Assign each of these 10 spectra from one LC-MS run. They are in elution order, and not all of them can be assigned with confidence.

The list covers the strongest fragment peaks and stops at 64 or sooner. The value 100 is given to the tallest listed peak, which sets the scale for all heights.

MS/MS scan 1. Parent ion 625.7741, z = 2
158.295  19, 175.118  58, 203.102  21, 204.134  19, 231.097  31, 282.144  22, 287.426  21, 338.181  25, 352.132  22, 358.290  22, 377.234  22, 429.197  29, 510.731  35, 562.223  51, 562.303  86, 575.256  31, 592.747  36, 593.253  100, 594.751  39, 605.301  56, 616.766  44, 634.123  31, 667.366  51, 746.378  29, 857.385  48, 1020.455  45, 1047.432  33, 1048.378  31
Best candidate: TEYHDHLEGK and a sodium ion in place of a proton (+21.982 Da), position not fixed by the fragments, 90%
Fragment assignments: [(203.102, "a2"), (204.134, "y2"), (231.097, "b2"), (429.197, "y7++"), (510.731, "y8++"), (575.256, "y9++"), (605.301, "y5"), (616.766, "prec-H2O++"), (857.385, "y7"), (1020.455, "y8")]

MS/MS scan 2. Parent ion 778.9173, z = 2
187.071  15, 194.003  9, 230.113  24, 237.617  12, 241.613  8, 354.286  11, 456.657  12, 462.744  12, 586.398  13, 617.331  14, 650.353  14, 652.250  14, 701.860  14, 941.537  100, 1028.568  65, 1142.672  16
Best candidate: GETQLSPEEK[+57.0215]LLR, 35%
Fragment assignments: [(187.071, "b2"), (230.113, "int. TQ"), (586.398, "y4"), (941.537, "y7"), (1028.568, "y8")]

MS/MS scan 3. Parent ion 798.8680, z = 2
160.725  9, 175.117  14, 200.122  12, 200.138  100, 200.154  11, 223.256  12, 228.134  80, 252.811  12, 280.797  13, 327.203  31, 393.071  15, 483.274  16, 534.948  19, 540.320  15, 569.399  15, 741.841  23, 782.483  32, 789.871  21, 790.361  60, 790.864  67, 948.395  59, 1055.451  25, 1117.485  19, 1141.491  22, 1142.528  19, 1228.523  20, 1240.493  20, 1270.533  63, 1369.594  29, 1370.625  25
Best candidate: NLVESMHDISQSSK + a sodium ion in place of a proton (+21.982 Da) (site open), 40%
Fragment assignments: [(200.138, "a2"), (228.134, "b2"), (327.203, "b3"), (741.841, "y13++"), (789.871, "prec-H2O++"), (790.361, "prec-NH3++"), (790.864, "prec-NH3++ isotope"), (948.395, "b8"), (1141.491, "y10"), (1270.533, "y11"), (1369.594, "y12")]

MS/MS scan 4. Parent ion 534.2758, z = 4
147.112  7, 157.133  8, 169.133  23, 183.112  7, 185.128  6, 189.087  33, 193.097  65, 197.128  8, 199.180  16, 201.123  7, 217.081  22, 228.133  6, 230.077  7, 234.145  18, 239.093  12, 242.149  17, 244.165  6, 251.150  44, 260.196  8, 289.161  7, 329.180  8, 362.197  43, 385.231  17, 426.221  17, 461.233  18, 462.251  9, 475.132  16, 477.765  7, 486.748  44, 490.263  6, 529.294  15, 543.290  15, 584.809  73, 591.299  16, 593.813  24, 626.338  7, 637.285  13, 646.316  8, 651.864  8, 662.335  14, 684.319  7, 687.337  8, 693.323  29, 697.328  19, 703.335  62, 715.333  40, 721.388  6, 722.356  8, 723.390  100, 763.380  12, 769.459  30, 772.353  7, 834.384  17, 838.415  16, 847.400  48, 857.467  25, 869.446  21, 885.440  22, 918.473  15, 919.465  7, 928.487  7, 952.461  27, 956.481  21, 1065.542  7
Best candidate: LHLEEVHNITIMGGQDQAK at M+1, 99%
Cleavages seen: 11 of 18
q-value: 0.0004
Fragment assignments: [(147.112, "y1"), (201.123, "y2-NH3"), (251.150, "b2"), (329.180, "y3-NH3"), (461.233, "y4"), (486.748, "b8++"), (543.290, "b9++"), (584.809, "b10-H2O++"), (593.813, "b10++"), (646.316, "y6"), (703.335, "y7"), (721.388, "b6"), (834.384, "y8"), (885.440, "y16++")]

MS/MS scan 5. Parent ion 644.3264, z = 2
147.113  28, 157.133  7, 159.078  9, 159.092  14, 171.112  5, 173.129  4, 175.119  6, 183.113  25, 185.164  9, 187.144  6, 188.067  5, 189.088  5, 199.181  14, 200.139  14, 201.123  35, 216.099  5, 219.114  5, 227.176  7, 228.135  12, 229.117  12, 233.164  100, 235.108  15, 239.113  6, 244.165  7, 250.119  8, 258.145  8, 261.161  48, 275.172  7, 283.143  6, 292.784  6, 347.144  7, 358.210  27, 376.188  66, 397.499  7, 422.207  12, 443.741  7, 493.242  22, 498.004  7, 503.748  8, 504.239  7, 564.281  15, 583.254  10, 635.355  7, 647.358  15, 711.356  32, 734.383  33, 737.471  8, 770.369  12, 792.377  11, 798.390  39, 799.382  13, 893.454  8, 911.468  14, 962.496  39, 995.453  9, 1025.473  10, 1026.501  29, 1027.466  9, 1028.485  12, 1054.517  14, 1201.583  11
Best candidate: FLDLSFAAM[+15.9949]QK at M+1, 99%
Cleavages seen: 9 of 10
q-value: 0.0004
Fragment assignments: [(147.113, "y1"), (173.129, "int. LS-CO"), (183.113, "int. LS-H2O"), (201.123, "int. LS"), (219.114, "int. FA"), (229.117, "int. LD"), (233.164, "a2"), (235.108, "int. SF"), (258.145, "y2-NH3"), (261.161, "b2"), (275.172, "y2"), (358.210, "y3-CH4SO"), (376.188, "b3"), (422.207, "y3"), (493.242, "y4"), (564.281, "y5"), (711.356, "y6"), (734.383, "y7-CH4SO"), (798.390, "y7"), (893.454, "y8-H2O"), (911.468, "y8"), (962.496, "y9-CH4SO"), (1026.501, "y9")]

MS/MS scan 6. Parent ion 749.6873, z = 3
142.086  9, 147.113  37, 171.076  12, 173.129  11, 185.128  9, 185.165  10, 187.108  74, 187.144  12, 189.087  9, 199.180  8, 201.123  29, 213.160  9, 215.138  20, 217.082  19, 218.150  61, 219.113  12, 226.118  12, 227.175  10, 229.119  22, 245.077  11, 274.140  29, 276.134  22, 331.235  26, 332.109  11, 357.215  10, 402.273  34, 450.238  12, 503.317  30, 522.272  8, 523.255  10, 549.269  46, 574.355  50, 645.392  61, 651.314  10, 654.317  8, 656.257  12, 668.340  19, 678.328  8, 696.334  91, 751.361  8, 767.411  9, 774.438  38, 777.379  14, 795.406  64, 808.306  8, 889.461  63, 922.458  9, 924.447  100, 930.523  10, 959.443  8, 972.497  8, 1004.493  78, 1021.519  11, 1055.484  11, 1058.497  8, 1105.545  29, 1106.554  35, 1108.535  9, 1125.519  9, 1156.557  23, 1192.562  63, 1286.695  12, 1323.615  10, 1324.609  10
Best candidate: SK[+58.0055]GFAFVEMSTDDEAATAIAK, 75%
Fragment assignments: [(147.113, "y1"), (171.076, "int. ST-H2O"), (185.128, "int. AI"), (189.087, "int. ST"), (201.123, "y2-NH3"), (217.082, "int. TD"), (218.150, "y2"), (219.113, "int. FA"), (229.119, "int. VE"), (245.077, "int. DE"), (274.140, "b2"), (276.134, "int. GFA"), (331.235, "y3"), (332.109, "int. TDD"), (357.215, "int. ATAI"), (402.273, "y4"), (503.317, "y5"), (549.269, "b5"), (574.355, "y6"), (645.392, "y7"), (668.340, "a6"), (678.328, "b6-H2O"), (696.334, "b6"), (767.411, "a7"), (774.438, "y8"), (795.406, "b7"), (889.461, "y9"), (924.447, "b8"), (1004.493, "y10"), (1055.484, "b9"), (1105.545, "y11"), (1106.554, "y11 isotope"), (1192.562, "y12"), (1323.615, "y13"), (1324.609, "y13 isotope")]

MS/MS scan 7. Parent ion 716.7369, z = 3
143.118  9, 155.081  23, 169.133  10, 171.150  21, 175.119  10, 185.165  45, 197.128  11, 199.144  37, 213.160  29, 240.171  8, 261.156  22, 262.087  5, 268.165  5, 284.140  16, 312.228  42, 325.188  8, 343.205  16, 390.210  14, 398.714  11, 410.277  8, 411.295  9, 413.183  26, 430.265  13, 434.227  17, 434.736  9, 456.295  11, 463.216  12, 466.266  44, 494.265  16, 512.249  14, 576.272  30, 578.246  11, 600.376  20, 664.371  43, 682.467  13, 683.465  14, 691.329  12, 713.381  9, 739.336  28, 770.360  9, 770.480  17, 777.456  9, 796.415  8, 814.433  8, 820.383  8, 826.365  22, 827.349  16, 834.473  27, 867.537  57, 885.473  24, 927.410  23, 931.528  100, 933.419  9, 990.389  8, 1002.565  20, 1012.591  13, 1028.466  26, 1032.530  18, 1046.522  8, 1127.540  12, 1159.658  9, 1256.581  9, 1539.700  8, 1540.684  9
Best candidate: LVEASNVTAFLAPGIGISM[+15.9949]IK at M+1, 90%
Cleavages seen: 11 of 20
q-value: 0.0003
Fragment assignments: [(185.165, "a2"), (213.160, "b2"), (268.165, "int. PGI"), (325.188, "int. PGIG"), (390.210, "y3-NH3"), (430.265, "y4-CH4SO"), (466.266, "y9++"), (494.265, "y4"), (600.376, "y6-CH4SO"), (664.371, "y6"), (713.381, "b7"), (770.480, "y8-CH4SO"), (777.456, "y7"), (796.415, "b8-H2O"), (814.433, "b8"), (834.473, "y8"), (885.473, "b9"), (931.528, "y9"), (1002.565, "y10"), (1032.530, "b10")]

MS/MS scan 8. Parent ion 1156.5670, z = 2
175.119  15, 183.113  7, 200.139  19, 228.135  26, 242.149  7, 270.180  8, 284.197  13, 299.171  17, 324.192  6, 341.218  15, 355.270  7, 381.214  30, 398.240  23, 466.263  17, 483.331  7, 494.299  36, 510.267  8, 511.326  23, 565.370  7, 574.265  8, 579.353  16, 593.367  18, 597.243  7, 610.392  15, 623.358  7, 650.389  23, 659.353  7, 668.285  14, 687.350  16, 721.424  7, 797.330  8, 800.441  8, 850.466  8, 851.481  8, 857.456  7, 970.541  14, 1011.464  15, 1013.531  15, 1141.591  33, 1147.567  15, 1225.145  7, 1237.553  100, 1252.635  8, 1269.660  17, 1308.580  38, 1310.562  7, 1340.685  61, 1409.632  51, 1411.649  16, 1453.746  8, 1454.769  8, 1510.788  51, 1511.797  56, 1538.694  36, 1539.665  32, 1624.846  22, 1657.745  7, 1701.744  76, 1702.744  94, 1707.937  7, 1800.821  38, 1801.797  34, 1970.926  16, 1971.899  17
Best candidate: QVLGLVYETAPETIEAFC[+57.0215]DR at M+1, 99%
Cleavages seen: 14 of 19
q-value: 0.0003
Fragment assignments: [(175.119, "y1"), (200.139, "a2"), (228.135, "b2"), (270.180, "int. VLG"), (284.197, "int. LGL"), (324.192, "b3-NH3"), (341.218, "b3"), (381.214, "b4-NH3"), (398.240, "b4"), (483.331, "a5"), (494.299, "b5-NH3"), (511.326, "b5"), (593.367, "b6-NH3"), (597.243, "y4"), (610.392, "b6"), (668.285, "y5"), (797.330, "y6"), (1011.464, "y8"), (1147.567, "prec-NH3++"), (1237.553, "y10"), (1308.580, "y11"), (1409.632, "y12"), (1538.694, "y13"), (1701.744, "y14"), (1702.744, "y14 isotope"), (1800.821, "y15"), (1970.926, "y17")]

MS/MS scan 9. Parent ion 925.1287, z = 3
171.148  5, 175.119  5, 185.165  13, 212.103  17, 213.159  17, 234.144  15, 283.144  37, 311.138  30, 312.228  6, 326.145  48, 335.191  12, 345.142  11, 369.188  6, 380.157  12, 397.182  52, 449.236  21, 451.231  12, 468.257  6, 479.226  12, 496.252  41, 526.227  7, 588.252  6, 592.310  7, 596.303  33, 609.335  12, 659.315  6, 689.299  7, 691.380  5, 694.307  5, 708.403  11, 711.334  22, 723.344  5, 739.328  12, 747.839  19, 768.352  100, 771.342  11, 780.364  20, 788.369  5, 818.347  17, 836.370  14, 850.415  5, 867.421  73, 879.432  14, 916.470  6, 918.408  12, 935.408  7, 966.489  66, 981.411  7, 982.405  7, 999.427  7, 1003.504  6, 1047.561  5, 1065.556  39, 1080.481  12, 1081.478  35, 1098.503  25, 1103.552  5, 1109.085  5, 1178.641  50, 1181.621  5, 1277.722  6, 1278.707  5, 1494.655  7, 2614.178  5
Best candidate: YFYNTFYVPNNAVLVVVGDFNTSK at M+2, 98%
Cleavages seen: 17 of 23
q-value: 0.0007
Fragment assignments: [(185.165, "int. VL-CO"), (212.103, "int. PN"), (213.159, "int. VL"), (234.144, "y2"), (283.144, "a2"), (311.138, "b2"), (312.228, "int. VLV"), (326.145, "int. PNN"), (335.191, "y3"), (397.182, "int. PNNA"), (449.236, "y4"), (496.252, "int. PNNAV"), (526.227, "int. FYNT"), (588.252, "b4"), (596.303, "y5"), (609.335, "int. PNNAVL"), (689.299, "b5"), (694.307, "y6-NH3"), (711.334, "y6"), (768.352, "y7"), (818.347, "b6-H2O"), (836.370, "b6"), (867.421, "y8"), (966.489, "y9"), (981.411, "b7-H2O"), (982.405, "b7-NH3"), (999.427, "b7"), (1047.561, "y10-H2O"), (1065.556, "y10"), (1080.481, "b8-H2O"), (1081.478, "b8-NH3"), (1098.503, "b8"), (1178.641, "y11"), (1277.722, "y12"), (1494.655, "b12")]

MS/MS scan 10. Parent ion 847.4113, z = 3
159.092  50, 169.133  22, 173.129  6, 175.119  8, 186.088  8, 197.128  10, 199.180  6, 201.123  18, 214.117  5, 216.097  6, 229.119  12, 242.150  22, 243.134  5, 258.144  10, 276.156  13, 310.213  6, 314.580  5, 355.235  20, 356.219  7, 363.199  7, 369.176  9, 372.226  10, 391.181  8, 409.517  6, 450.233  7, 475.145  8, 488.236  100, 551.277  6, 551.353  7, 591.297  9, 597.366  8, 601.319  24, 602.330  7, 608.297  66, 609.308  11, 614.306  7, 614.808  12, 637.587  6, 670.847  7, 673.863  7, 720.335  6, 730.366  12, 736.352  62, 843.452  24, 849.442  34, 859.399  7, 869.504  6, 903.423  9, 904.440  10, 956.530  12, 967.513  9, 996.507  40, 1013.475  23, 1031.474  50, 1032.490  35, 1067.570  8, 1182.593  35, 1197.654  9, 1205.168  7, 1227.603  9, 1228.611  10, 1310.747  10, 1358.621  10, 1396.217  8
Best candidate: DIASLQAN[+0.9840]GGMEGIWFLQGTSSTR, 75%; DIASLQANGGMEGIWFLQGTSSTR at M+1, 10%
The 1 Da shift has two readings: isotope or deamidation.
Fragment assignments, assuming the first: [(159.092, "imm W"), (175.119, "y1"), (201.123, "a2"), (229.119, "b2"), (363.199, "y3"), (369.176, "b4-H2O"), (450.233, "y4"), (551.277, "y5"), (608.297, "y6"), (736.352, "y7"), (849.442, "y8"), (996.507, "y9"), (1182.593, "y10"), (1358.621, "b14")]

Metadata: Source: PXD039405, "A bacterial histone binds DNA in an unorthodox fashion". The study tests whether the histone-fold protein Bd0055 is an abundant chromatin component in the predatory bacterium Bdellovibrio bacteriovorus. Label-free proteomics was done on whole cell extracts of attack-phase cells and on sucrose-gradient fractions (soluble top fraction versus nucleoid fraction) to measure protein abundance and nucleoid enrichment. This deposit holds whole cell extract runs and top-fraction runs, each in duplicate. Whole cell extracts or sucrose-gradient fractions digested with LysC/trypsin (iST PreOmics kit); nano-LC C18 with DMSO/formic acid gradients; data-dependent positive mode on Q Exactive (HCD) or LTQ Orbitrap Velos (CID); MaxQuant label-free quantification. Experimental condition: organism: Bdellovibrio bacteriovorus; material: cells; extract: whole cell extract; method: Q Exactive, HCD, 120 min gradient. Enzyme: trypsin. The peptide ions were fragmented by HCD.